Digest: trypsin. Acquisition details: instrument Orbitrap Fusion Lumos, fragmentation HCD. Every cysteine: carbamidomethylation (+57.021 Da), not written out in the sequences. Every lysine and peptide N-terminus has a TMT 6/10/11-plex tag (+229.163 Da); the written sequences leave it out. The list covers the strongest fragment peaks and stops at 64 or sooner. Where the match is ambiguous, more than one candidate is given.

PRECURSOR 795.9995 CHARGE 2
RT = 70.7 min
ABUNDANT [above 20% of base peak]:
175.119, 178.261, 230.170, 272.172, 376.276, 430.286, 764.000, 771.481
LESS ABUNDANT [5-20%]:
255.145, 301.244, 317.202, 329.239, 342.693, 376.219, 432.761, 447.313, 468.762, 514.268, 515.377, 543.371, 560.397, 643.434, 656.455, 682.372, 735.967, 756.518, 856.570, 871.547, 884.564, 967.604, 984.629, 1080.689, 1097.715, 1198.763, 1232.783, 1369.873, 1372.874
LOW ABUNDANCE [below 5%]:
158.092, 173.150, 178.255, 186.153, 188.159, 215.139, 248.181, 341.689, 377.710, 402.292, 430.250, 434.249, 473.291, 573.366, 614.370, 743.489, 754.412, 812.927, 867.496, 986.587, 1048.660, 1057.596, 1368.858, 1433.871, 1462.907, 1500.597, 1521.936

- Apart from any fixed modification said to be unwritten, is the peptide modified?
  Affirmative: oxidation on M7.

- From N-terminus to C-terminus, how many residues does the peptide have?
  It has 10 residues.

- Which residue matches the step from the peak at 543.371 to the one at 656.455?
  Observed 113.084, residue mass 113.084, matched to leucine or isoleucine (L/I).

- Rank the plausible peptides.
  VTLLDIM[Oxidation]IAK
Certainty: 99%

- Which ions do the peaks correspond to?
  whole tag 230.170
a1 301.244
b1 329.239
y1 376.276
a2 402.292
b2 430.286
y2 447.313
a3 515.377
b3 543.371
y3 560.397
y4-CH4SO 643.434
b4 656.455
a5 743.489
y5-CH4SO 756.518
p-CH4SO^2 764.000
b5 771.481
a6 856.570
y6-CH4SO 871.547
b6 884.564
b7-CH4SO 967.604
y7-CH4SO 984.629
b8-CH4SO 1080.689
y8-CH4SO 1097.715
y9-CH4SO 1198.763